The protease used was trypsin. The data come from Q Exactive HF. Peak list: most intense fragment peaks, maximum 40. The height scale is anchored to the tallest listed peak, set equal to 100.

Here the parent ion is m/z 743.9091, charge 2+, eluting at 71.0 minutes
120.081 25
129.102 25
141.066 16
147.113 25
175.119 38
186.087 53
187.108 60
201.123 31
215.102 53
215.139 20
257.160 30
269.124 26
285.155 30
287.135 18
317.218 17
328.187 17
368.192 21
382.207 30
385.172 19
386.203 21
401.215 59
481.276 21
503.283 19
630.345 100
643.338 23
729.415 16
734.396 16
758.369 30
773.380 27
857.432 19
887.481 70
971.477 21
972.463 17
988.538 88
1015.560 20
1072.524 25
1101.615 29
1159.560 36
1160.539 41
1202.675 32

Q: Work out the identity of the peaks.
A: 147.113 [y1+ +K] | 317.218 [y3+ +AV] | 630.345 [y6+ +PSE] | 729.415 [y7+ +V] | 887.481 [y9+ +GT] | 988.538 [y10+ +T] | 1101.615 [y11+ +L] | 186.087 [b3+ +GGA] | 285.155 [b4+ +V] | 386.203 [b5+ +T] | 129.102 [y1-H2O+] | 368.192 [b5-H2O+] | 481.276 [b6-H2O+] | 257.160 [a4+] | 201.123 [int. VT] | 215.139 [int. TL] | 385.172 [int. PSEA]

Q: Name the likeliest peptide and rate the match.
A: {"GGAVTLTGTVPSEAVK": "99%"}